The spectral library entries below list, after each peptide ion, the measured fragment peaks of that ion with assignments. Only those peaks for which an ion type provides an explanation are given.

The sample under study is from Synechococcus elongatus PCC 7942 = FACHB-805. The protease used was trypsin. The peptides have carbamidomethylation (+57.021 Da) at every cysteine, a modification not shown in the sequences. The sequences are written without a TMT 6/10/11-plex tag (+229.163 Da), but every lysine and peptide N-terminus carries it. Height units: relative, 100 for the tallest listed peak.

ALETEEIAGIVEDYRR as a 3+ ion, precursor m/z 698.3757
m_z 112.087, intensity 10.4, ion immonium R-NH3
m_z 136.076, intensity 16.7, ion immonium Y
m_z 158.092, intensity 6.5, ion y1-NH3
m_z 175.119, intensity 65.6, ion y1
m_z 230.170, intensity 60.7, ion whole tag
m_z 231.098, intensity 6.3, ion int(ET)
m_z 242.150, intensity 9.4, ion int(IAG)
m_z 247.645, intensity 42.8, ion y3²⁺
m_z 259.093, intensity 7.0, ion int(EE)
m_z 273.213, intensity 9.1, ion a1
m_z 301.208, intensity 20.5, ion b1
m_z 305.159, intensity 8.4, ion y4²⁺
m_z 414.292, intensity 14.3, ion b2
m_z 419.214, intensity 7.5, ion y6²⁺
m_z 477.258, intensity 11.4, ion y3-NH3
m_z 494.283, intensity 19.9, ion y3
m_z 504.267, intensity 7.7, ion y8²⁺
m_z 539.786, intensity 8.9, ion y9²⁺
m_z 543.334, intensity 34.6, ion b3
m_z 592.282, intensity 5.5, ion y4-NH3
m_z 596.328, intensity 8.9, ion y10²⁺
m_z 626.371, intensity 14.4, ion b4-H2O
m_z 644.382, intensity 27.3, ion b4
m_z 660.851, intensity 5.9, ion y11²⁺
m_z 661.357, intensity 6.5, ion y11²⁺ isotope
m_z 721.325, intensity 10.2, ion y5-NH3
m_z 738.353, intensity 5.8, ion y5
m_z 745.430, intensity 10.0, ion a5
m_z 773.424, intensity 55.8, ion b5
m_z 819.410, intensity 5.7, ion y6-H2O
m_z 820.394, intensity 15.9, ion y6-NH3
m_z 837.421, intensity 7.6, ion y6
m_z 874.472, intensity 16.5, ion a6
m_z 902.467, intensity 100.0, ion b6
m_z 989.514, intensity 6.5, ion y8-H2O
m_z 990.500, intensity 16.5, ion y8-NH3
m_z 1007.527, intensity 8.2, ion y8
m_z 1015.551, intensity 11.7, ion b7
m_z 1061.539, intensity 18.0, ion y9-NH3
m_z 1078.563, intensity 7.5, ion y9
m_z 1086.587, intensity 7.3, ion b8
m_z 1143.609, intensity 16.9, ion b9
Probability: 99%

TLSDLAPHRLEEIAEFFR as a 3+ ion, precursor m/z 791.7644
m_z 110.072, intensity 77.7, ion immonium H
m_z 112.087, intensity 11.2, ion immonium R-NH3
m_z 120.081, intensity 98.2, ion immonium F
m_z 158.093, intensity 22.7, ion y1-NH3
m_z 175.119, intensity 88.7, ion y1
m_z 207.124, intensity 8.2, ion int(PH-CO)
m_z 230.171, intensity 100.0, ion whole tag
m_z 235.119, intensity 17.0, ion int(PH)
m_z 303.223, intensity 13.2, ion a1
m_z 305.161, intensity 19.3, ion y2-NH3
m_z 322.187, intensity 8.3, ion y2
m_z 331.218, intensity 26.6, ion b1
m_z 444.302, intensity 15.0, ion b2
m_z 452.230, intensity 8.6, ion y3-NH3
m_z 469.256, intensity 28.9, ion y3
m_z 580.283, intensity 9.3, ion y4-H2O
m_z 602.339, intensity 9.5, ion b9-NH3²⁺
m_z 646.361, intensity 87.0, ion b4
m_z 669.336, intensity 7.6, ion y5
m_z 759.446, intensity 27.5, ion b5
m_z 763.893, intensity 9.8, ion y12-NH3²⁺
m_z 772.406, intensity 14.2, ion y12²⁺
m_z 782.425, intensity 12.3, ion y6
m_z 786.090, intensity 8.4, ion p-NH3³⁺
m_z 796.438, intensity 20.9, ion b12²⁺
m_z 830.483, intensity 38.9, ion b6
m_z 852.978, intensity 10.3, ion b13²⁺
m_z 864.468, intensity 59.9, ion y14²⁺
m_z 888.497, intensity 16.1, ion b14²⁺
m_z 911.462, intensity 14.9, ion y7
m_z 953.017, intensity 24.0, ion b15²⁺
m_z 1040.505, intensity 14.9, ion y8
m_z 1153.590, intensity 31.2, ion y9
m_z 1292.663, intensity 11.7, ion y10-NH3
m_z 1526.774, intensity 14.5, ion y12-NH3
Probability: 99%

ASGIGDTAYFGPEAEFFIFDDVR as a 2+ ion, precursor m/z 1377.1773
m_z 120.081, intensity 5.6, ion immonium F
m_z 136.076, intensity 2.8, ion immonium Y
m_z 158.093, intensity 4.1, ion y1-NH3
m_z 175.119, intensity 24.7, ion y1
m_z 227.103, intensity 3.6, ion int(PE)
m_z 230.170, intensity 32.8, ion whole tag
m_z 257.161, intensity 5.4, ion y2-NH3
m_z 273.213, intensity 12.1, ion a1
m_z 274.187, intensity 100.0, ion y2
m_z 284.124, intensity 3.0, ion int(GPE)
m_z 298.140, intensity 3.7, ion int(PEA)
m_z 301.207, intensity 18.6, ion b1
m_z 360.245, intensity 4.6, ion a2
m_z 378.130, intensity 2.5, ion int(FDD)
m_z 388.239, intensity 12.9, ion b2
m_z 389.214, intensity 23.0, ion y3
m_z 417.266, intensity 3.2, ion a3
m_z 445.261, intensity 22.9, ion b3
m_z 504.241, intensity 3.2, ion y4
m_z 530.350, intensity 15.6, ion a4
m_z 558.345, intensity 14.3, ion b4
m_z 615.366, intensity 5.9, ion b5
m_z 651.310, intensity 5.5, ion y5
m_z 730.393, intensity 37.9, ion b6
m_z 764.394, intensity 3.8, ion y6
m_z 803.446, intensity 2.8, ion a7
m_z 831.441, intensity 11.9, ion b7
m_z 874.484, intensity 5.4, ion a8
m_z 884.469, intensity 2.9, ion b8-H2O
m_z 902.478, intensity 18.9, ion b8
m_z 911.463, intensity 4.1, ion y7
m_z 1037.547, intensity 7.3, ion a9
m_z 1058.531, intensity 7.2, ion y8
m_z 1065.542, intensity 16.5, ion b9
m_z 1184.616, intensity 4.0, ion a10
m_z 1212.611, intensity 9.6, ion b10
m_z 1258.611, intensity 7.7, ion y10
m_z 1269.632, intensity 7.5, ion b11
m_z 1368.667, intensity 3.6, ion p-NH3²⁺
m_z 1484.704, intensity 5.4, ion y12
m_z 1485.709, intensity 5.9, ion y12 isotope
m_z 1541.729, intensity 11.0, ion y13
m_z 1542.731, intensity 12.5, ion y13 isotope
m_z 1688.798, intensity 7.1, ion y14
m_z 1689.800, intensity 10.6, ion y14 isotope
m_z 1851.863, intensity 4.1, ion y15
m_z 1852.865, intensity 7.6, ion y15 isotope
m_z 1922.903, intensity 2.4, ion y16
m_z 1923.903, intensity 4.9, ion y16 isotope
m_z 2023.943, intensity 5.6, ion y17
m_z 2195.990, intensity 2.4, ion y19
Probability: 99%

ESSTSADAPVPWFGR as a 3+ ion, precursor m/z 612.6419
m_z 120.081, intensity 12.3, ion immonium F
m_z 158.093, intensity 16.9, ion y1-NH3
m_z 175.119, intensity 31.0, ion y1
m_z 230.170, intensity 100.0, ion whole tag
m_z 331.674, intensity 12.7, ion y5²⁺
m_z 359.213, intensity 9.4, ion b1
m_z 379.209, intensity 12.5, ion y3
m_z 533.277, intensity 14.3, ion b3
m_z 565.288, intensity 12.1, ion y4
m_z 616.313, intensity 10.9, ion b4-H2O
m_z 634.324, intensity 14.4, ion b4
m_z 662.341, intensity 61.8, ion y5
m_z 703.345, intensity 18.2, ion b5-H2O
m_z 721.356, intensity 12.4, ion b5
m_z 858.462, intensity 38.8, ion y7
m_z 907.420, intensity 43.5, ion b7
m_z 978.457, intensity 13.1, ion b8
Probability: 99%

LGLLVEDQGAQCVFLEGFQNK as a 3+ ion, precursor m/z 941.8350
m_z 120.081, intensity 52.0, ion immonium F
m_z 133.043, intensity 8.9, ion immonium C(cam)
m_z 215.139, intensity 9.8, ion int(LE-CO)
m_z 216.098, intensity 7.4, ion int(DQ-CO)
m_z 225.124, intensity 7.9, ion int(LE-H2O)
m_z 230.171, intensity 100.0, ion whole tag
m_z 232.112, intensity 8.5, ion int(CV-CO)
m_z 243.135, intensity 6.6, ion int(LE)
m_z 244.093, intensity 9.6, ion int(DQ)
m_z 257.124, intensity 11.5, ion int(QGA)
m_z 260.106, intensity 7.7, ion int(CV)
m_z 289.097, intensity 6.0, ion int(QC)
m_z 300.156, intensity 12.4, ion int(LEG)
m_z 343.255, intensity 10.5, ion b1
m_z 376.276, intensity 75.0, ion y1
m_z 490.319, intensity 28.0, ion y2
m_z 513.361, intensity 19.4, ion b3
m_z 601.351, intensity 7.1, ion y3-NH3
m_z 618.379, intensity 20.7, ion y3
m_z 626.444, intensity 45.4, ion b4
m_z 725.513, intensity 43.8, ion b5
m_z 765.448, intensity 11.1, ion y4
m_z 822.468, intensity 42.6, ion y5
m_z 854.556, intensity 28.2, ion b6
m_z 951.510, intensity 21.1, ion y6
m_z 969.583, intensity 29.6, ion b7
m_z 1064.595, intensity 12.9, ion y7
m_z 1097.643, intensity 18.4, ion b8
m_z 1154.663, intensity 17.3, ion b9
m_z 1211.660, intensity 18.2, ion y8
m_z 1225.701, intensity 23.7, ion b10
m_z 1353.762, intensity 9.6, ion b11
Probability: 90%